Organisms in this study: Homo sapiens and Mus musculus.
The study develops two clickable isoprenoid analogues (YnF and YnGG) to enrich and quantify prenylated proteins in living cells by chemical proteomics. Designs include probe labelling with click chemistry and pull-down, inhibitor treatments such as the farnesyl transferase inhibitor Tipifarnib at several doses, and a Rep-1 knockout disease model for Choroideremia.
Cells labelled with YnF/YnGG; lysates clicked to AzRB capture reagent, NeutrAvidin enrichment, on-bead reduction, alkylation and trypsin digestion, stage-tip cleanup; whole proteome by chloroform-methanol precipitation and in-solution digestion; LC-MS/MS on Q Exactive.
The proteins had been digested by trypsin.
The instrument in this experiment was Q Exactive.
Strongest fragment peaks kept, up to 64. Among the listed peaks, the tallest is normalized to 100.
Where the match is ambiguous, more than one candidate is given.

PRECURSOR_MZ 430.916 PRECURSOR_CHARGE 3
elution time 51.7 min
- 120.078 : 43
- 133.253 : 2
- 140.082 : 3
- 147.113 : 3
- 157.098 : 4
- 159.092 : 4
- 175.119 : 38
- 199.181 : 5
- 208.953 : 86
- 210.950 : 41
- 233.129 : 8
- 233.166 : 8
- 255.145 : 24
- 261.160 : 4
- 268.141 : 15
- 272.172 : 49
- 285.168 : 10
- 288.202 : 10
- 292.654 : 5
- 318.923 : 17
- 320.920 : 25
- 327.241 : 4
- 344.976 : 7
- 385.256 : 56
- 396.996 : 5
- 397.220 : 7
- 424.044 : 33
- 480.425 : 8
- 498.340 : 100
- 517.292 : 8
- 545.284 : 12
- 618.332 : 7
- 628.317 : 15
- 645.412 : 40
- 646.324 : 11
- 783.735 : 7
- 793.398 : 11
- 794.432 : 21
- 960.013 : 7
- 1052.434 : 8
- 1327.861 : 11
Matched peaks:
y1: 175.119
internal FL-CO: 233.166
y2-NH3: 255.145
internal FL: 261.160
b2-NH3: 268.141
y2: 272.172
b2: 285.168
y3: 385.256
y4: 498.340
a4: 517.292
b4: 545.284
b5-H2O: 628.317
y5: 645.412
b6: 793.398
Ranked matches:
* QRPYTFLLPR, confident
Mods: none
Monoisotopic mass: 1289.7244 Da
Bonds covered: 7 of 9
Order not fixed by the main ion series: Q1-R2, P3-Y4